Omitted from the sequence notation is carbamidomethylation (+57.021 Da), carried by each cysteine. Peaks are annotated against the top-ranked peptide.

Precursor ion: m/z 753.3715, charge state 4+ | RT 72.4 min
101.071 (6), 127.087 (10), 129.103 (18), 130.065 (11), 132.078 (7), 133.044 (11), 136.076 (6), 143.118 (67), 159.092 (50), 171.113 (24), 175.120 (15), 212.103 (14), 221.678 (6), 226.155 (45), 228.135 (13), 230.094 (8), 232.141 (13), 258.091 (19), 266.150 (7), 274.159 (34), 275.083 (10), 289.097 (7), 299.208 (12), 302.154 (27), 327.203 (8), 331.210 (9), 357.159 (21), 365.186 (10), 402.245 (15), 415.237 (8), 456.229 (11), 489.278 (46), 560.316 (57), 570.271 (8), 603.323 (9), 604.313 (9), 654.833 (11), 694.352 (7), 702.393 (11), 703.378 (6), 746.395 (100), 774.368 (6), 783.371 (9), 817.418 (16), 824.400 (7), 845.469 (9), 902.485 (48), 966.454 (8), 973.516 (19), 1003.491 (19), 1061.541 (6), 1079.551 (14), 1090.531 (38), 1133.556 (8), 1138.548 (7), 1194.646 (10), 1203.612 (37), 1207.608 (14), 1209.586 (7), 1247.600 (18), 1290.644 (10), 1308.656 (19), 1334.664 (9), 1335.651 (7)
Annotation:
  175.120 y1 +R
  232.141 y2 +G
  331.210 y3 +V
  402.245 y4 +A
  489.278 y5 +S
  560.316 y6 +A
  746.395 y7 +W
  845.469 y8 +V
  902.485 y9 +G
  973.516 y10 +A
  1133.556 y11 +C
  1247.600 y12 +N
  171.113 b2 +VA
  228.135 b3 +G
  327.203 b4 +V
  1079.551 b11
  1207.608 b12 +Q
  604.313 b12++
  1308.656 b13 +T
  654.833 b13++
  783.371 b15++ +PC
  365.186 y7-NH3++
  1061.541 b11-H2O
  1290.644 b13-H2O
  694.352 b14-H2O++
  774.368 b15-H2O++
  824.400 b16-NH3++
  143.118 a2
  299.208 a4
  258.091 int(PC)
  275.083 int(NC)
  289.097 int(CAG)
  357.159 int(PCV)
  456.229 int(PCVV)
  570.271 int(PCVVN)
  101.071 imm Q
  133.044 imm C(cam)
  159.092 imm W
Suggested sequence: VAGVETQHGSIQTPCVVNCAGVWASAVGR (high)
Modified residues: only the fixed ones
Formula: C127H204N40O41S2
Precursor mass error: +0.7 ppm
Intensity explained: 66%
Protein's organism: Homo sapiens
Order not shown by the fragments: V1-A2, E5-I11, P14-C15

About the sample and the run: Organism of origin: Homo sapiens. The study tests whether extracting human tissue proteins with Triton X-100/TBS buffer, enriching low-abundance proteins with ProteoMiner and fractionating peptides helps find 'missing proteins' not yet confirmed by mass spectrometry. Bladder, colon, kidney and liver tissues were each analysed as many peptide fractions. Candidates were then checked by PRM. Sample conditions: material: liver tissue; method: LC-MS/MS, Q Exactive HF. Proteins were proteolysed with trypsin. Peptide fragmentation: HCD.